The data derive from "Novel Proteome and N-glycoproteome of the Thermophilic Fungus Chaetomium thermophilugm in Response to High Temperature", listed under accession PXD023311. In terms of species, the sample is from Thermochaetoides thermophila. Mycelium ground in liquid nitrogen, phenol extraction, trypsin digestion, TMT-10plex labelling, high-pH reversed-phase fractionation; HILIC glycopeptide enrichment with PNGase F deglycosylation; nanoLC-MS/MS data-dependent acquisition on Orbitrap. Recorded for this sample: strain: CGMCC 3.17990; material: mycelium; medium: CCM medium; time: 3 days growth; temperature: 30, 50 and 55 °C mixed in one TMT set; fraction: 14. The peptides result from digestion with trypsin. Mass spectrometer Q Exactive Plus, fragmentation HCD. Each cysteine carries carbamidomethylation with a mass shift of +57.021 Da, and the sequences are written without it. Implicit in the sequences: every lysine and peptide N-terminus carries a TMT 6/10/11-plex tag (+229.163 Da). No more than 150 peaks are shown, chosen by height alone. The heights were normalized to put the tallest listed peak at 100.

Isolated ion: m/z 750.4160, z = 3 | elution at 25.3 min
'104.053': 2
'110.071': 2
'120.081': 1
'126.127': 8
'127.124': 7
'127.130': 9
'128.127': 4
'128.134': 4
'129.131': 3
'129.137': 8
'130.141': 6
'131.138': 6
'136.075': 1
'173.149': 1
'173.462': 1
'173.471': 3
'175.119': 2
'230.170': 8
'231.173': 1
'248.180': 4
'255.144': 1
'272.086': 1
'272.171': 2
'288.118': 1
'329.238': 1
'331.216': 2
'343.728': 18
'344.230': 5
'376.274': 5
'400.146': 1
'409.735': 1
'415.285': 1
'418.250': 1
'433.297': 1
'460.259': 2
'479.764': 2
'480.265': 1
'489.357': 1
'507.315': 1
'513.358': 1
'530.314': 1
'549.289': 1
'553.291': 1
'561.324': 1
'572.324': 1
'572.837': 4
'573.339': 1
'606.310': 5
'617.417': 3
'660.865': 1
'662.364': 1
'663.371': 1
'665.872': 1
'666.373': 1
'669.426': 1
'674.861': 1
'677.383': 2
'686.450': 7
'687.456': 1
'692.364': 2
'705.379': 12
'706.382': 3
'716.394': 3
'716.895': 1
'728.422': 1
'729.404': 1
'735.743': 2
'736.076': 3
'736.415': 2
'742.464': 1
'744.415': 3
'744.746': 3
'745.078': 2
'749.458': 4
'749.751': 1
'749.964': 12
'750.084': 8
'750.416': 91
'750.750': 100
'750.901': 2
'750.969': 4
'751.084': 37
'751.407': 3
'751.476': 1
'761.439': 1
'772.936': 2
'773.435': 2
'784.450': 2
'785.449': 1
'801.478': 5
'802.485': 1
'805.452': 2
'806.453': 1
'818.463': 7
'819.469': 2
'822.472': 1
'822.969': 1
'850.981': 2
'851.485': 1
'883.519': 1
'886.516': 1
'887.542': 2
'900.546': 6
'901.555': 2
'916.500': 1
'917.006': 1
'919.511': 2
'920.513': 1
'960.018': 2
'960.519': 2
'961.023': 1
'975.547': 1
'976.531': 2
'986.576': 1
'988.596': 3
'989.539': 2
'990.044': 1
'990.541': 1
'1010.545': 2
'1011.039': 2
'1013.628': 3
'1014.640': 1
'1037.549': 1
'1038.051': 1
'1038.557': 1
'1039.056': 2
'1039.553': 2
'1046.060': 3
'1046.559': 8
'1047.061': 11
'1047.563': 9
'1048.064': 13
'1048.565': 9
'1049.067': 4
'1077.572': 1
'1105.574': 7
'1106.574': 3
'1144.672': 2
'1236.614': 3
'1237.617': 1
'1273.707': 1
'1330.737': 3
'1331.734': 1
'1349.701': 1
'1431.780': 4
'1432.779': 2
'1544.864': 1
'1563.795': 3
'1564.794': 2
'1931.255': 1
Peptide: TSMGVITGEMLVDGKPR - confident
Modified residues: only the fixed ones
Formula: C91[13C]8H171N23[15N]2O29S2
Calculated monoisotopic mass: 2248.2325 Da
Mass error: -2.8 ppm
Backbone bonds with an ion: 15 of 16
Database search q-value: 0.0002
Observed mass: 2248.226 Da
Residues the ladder does not order: G14-K15
Explained peaks: y1 175.119, y2 272.171, y4 686.450, y4(2+) 343.728, y5 801.478, y6 900.546, y7 1013.628, y7(2+) 507.315, y8 1144.672, y8(2+) 572.837, y9 1273.707, y10 1330.737, y10(2+) 665.872, y11 1431.780, y11(2+) 716.394, y12 1544.864, y12(2+) 772.936, y13(2+) 822.472, y14(2+) 850.981, y15(2+) 916.500, y16(2+) 960.018, b1 331.216, b2 418.250, b3 549.289, b4 606.310, b5 705.379, b6 818.463, b7 919.511, b8 976.531, b9 1105.574, b10 1236.614, b11 1349.701, b13 1563.795, b15(2+) 989.539, y2-17 255.144, y4-17 669.426, y5-17 784.450, y6-17 883.519, a5 677.383, a9 1077.572, prec-18(3+) 744.415, prec(3+) 750.416, internal TGE 288.118, internal GK 415.285, internal DGK 530.314, immonium M 104.053, intact tag 230.170, reporter ion 126.127, reporter ion 127.124, reporter ion 127.130, reporter ion 128.127, reporter ion 128.134, reporter ion 129.131, reporter ion 129.137, reporter ion 130.141, reporter ion 131.138, intact tag+i 231.173, y4(2+)+i 344.230, y8(2+)+i 573.339, y10(2+)+i 666.373, y4+i 687.456, b5+i 706.382, y11(2+)+i 716.895, prec-18(3+)+i 744.746, prec-18(3+)+2i 745.078, prec(3+)+i 750.750, prec(3+)+2i 751.084, y12(2+)+i 773.435, y5-17+i 785.449, y5+i 802.485, b6+i 819.469, y13(2+)+i 822.969, y14(2+)+i 851.485, y6+i 901.555, y15(2+)+i 917.006, b7+i 920.513, y16(2+)+i 960.519, y16(2+)+2i 961.023, b15(2+)+i 990.044, b15(2+)+2i 990.541, y7+i 1014.640, b9+i 1106.574, b10+i 1237.617, y10+i 1331.734, y11+i 1432.779, b13+i 1564.794